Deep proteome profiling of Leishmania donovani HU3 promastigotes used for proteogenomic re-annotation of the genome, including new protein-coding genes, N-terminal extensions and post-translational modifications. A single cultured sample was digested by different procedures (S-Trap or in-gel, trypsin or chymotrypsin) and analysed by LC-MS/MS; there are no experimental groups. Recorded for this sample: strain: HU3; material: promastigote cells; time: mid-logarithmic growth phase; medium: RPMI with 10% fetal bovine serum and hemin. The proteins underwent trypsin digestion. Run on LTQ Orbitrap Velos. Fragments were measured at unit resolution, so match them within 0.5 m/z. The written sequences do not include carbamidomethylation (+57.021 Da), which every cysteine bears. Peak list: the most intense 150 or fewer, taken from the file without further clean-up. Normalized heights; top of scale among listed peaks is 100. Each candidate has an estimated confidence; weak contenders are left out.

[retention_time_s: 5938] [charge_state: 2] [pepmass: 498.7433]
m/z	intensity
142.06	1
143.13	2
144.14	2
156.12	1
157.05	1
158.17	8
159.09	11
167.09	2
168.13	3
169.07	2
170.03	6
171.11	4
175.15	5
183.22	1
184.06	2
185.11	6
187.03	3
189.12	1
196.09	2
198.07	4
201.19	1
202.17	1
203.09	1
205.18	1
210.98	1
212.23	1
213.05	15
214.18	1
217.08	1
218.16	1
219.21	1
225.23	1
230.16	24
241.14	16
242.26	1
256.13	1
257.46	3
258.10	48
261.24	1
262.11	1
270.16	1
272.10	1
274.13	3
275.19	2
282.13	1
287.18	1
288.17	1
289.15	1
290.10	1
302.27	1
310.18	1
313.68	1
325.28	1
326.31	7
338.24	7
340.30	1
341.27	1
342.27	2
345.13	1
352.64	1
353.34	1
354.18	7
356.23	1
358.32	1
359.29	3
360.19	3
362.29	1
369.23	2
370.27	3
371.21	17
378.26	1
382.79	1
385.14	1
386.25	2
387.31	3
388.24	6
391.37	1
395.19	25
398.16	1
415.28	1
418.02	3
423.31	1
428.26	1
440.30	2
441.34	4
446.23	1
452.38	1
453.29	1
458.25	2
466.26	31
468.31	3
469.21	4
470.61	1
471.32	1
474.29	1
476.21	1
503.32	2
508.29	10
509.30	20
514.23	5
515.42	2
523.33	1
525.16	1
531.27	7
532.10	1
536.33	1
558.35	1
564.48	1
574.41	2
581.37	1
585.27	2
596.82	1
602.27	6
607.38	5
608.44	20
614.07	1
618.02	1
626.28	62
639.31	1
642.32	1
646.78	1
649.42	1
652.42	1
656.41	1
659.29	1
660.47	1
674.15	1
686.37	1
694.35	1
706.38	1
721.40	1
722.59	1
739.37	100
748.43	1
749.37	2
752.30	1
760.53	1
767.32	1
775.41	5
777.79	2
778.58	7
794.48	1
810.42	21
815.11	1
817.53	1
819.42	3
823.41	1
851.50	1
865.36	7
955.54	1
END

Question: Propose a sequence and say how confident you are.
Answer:
* WALCAGYR	0.99

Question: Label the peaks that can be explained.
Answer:
m/z 175.15: y1 +R
m/z 338.24: y2 +Y
m/z 395.19: y3 +G
m/z 466.26: y4 +A
m/z 626.28: y5 +C
m/z 739.37: y6 +L
m/z 370.27: y6^2+
m/z 810.42: y7 +A
m/z 258.10: b2 +WA
m/z 371.21: b3 +L
m/z 531.27: b4 +C
m/z 602.27: b5 +A
m/z 158.17: y1-NH3
m/z 241.14: b2-NH3
m/z 230.16: a2
m/z 532.10: b4 13C